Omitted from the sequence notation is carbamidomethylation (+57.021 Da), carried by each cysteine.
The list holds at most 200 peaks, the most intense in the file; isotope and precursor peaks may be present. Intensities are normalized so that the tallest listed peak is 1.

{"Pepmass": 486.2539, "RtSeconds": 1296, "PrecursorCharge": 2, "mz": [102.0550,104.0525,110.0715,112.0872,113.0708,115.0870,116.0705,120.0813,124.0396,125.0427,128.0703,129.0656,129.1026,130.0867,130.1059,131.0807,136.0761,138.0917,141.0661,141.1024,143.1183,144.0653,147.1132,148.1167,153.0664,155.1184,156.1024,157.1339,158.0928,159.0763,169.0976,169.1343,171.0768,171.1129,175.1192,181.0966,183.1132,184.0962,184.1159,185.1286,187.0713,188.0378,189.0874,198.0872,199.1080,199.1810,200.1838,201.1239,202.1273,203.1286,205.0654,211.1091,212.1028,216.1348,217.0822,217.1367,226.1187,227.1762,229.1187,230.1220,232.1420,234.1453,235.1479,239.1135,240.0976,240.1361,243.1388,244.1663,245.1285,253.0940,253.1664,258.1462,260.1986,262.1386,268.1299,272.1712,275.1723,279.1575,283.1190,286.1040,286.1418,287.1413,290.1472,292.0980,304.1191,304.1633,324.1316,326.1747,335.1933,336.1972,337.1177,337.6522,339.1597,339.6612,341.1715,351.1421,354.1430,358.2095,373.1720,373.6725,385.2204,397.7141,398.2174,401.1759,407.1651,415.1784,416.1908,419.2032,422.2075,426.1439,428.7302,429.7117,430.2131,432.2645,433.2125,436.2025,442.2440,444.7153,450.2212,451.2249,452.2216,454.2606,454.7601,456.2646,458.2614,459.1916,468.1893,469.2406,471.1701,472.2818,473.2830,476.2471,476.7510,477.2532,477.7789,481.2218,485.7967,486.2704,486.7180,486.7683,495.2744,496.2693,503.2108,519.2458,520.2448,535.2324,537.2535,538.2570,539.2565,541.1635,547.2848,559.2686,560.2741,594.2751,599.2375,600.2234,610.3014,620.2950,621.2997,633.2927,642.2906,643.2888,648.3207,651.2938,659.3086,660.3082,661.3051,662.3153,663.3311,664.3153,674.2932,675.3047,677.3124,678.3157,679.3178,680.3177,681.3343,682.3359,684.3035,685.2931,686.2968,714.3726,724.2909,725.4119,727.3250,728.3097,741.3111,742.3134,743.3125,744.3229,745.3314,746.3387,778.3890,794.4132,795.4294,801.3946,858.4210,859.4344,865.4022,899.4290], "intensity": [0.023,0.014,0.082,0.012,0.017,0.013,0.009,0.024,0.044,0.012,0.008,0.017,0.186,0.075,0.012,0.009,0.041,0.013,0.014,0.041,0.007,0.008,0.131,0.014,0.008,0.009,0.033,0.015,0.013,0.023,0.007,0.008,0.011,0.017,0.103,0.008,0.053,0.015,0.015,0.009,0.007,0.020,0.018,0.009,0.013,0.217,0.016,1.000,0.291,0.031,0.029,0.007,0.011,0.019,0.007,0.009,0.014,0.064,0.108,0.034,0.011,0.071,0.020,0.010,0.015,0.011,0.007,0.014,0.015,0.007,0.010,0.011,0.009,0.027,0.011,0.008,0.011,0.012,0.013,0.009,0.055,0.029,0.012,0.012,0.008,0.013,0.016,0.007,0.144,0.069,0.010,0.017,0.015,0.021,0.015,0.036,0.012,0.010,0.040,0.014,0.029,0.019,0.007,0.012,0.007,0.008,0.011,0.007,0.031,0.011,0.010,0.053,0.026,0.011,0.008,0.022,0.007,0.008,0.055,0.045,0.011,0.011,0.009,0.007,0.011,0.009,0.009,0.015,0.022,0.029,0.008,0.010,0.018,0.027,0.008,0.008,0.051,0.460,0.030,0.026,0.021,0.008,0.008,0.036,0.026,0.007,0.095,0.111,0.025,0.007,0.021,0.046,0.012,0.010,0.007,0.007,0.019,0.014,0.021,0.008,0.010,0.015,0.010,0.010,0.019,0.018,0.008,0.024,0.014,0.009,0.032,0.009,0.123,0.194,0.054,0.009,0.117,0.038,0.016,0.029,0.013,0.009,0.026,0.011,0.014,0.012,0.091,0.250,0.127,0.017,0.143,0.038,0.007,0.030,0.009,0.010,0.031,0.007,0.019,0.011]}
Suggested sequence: LLADHM(ox)QK
Match confidence: high, 99%
Other contenders: n/a
Modified residues: oxidation on M6
Precursor mass error: +2.7 ppm
Intensity explained: 23%
Bond coverage: 7 of 7
What each peak is: imm(M) (104.05); imm(H) (110.07); y1-H2O (129.10); y1-NH3 (130.09); y1-H2O isotope (130.11); y1 (147.11); y1 isotope (148.12); a2 (199.18); a2 isotope (200.18); b2 (227.18); y2-NH3 (258.15); y2 (275.17); int. ADH (324.13); y5++ (337.65); y6-CH4SO++ (341.17); y3-CH4SO (358.21); y6++ (373.17); y6++ isotope (373.67); y7-CH4SO++ (397.71); y7-CH4SO++ isotope (398.22); y3 (422.21); y7++ (429.71); y7++ isotope (430.21); int. ADHM(ox) (471.17); precursor-H2O++ (477.25); y4 (559.27); y4 isotope (560.27); y5 (674.29); y6-CH4SO (681.33); y6-CH4SO isotope (682.34); y6-H2O (727.33); y6-NH3 (728.31); y6 (745.33); y6 isotope (746.34); y7-CH4SO (794.41); y7 (858.42)

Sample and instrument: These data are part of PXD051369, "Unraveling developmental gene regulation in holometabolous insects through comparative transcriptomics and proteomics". The sample material stems from Bombyx mori. Conditions of this sample: material: whole animal; time: pupa, day 3 post-pupation; stage: pupa. Enzyme: trypsin. Measured on Orbitrap Exploris 480 (HCD).